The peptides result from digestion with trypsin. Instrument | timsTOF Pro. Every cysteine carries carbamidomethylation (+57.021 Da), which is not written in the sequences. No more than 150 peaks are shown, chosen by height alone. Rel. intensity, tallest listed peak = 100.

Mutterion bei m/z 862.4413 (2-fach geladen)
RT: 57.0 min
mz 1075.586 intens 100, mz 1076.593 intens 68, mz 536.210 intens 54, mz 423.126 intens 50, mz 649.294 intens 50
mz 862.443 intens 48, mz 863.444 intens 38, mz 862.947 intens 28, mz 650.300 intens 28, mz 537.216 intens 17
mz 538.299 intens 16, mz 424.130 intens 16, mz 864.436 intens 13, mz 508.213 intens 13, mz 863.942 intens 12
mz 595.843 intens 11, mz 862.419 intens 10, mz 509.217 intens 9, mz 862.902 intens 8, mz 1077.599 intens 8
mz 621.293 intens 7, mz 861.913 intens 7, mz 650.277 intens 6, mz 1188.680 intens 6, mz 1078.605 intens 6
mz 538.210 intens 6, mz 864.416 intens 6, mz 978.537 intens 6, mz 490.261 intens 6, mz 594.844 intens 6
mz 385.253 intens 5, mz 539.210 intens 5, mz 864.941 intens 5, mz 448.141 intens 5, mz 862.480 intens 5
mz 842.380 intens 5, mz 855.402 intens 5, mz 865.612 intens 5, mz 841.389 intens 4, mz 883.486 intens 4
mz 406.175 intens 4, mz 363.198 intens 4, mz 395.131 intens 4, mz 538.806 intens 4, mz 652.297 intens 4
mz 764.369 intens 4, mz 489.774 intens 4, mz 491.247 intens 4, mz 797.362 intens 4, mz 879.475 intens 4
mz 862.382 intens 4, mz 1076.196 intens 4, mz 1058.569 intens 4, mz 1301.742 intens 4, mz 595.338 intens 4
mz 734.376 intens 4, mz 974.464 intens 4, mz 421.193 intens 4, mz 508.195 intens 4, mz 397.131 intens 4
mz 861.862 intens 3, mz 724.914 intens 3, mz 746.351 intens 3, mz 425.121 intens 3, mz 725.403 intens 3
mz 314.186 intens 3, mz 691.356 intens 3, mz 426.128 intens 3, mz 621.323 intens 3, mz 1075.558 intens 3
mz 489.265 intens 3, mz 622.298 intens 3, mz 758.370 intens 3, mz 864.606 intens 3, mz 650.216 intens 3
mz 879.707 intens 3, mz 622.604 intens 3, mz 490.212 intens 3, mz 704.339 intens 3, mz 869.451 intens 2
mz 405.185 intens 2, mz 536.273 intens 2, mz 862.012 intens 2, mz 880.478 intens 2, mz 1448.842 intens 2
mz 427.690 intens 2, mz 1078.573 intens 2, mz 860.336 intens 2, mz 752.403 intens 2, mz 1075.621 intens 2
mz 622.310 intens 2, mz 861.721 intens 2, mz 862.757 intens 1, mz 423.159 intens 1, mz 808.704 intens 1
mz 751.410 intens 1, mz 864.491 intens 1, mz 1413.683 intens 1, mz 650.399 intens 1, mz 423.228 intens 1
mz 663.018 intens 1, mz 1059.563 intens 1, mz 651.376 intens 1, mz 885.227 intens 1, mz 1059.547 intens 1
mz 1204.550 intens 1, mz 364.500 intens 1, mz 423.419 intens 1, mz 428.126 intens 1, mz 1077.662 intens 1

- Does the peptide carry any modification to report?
  No.

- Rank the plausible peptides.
  CDFLIPVQTQHPIR
Est. probability: 99%
Close rivals: none in contention

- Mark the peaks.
  y9	1075.586
y9 M+1	1076.593
b4	536.210
b3	423.126
b5	649.294
parent²⁺	862.443
b5 M+1	650.300
b4 M+1	537.216
y9²⁺	538.299
y9 M+2	1077.599
y10	1188.680
y9 M+3	1078.605
y8	978.537
y10²⁺	594.844
y3	385.253
a3	395.131
y9²⁺ M+1	538.806
y8²⁺	489.774
y7	879.475
y9-NH3	1058.569
y11	1301.742
y6-NH3	734.376
y12²⁺	724.914
b6	746.351
int(DFLI)	489.265
y7 M+1	880.478
y12	1448.842
y6	751.410
y9-NH3 M+1	1059.563
y11²⁺	651.376

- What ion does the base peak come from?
  Identity of m/z 1075.586: y9 - the last 9 residues (PVQTQHPIR), charge 1+.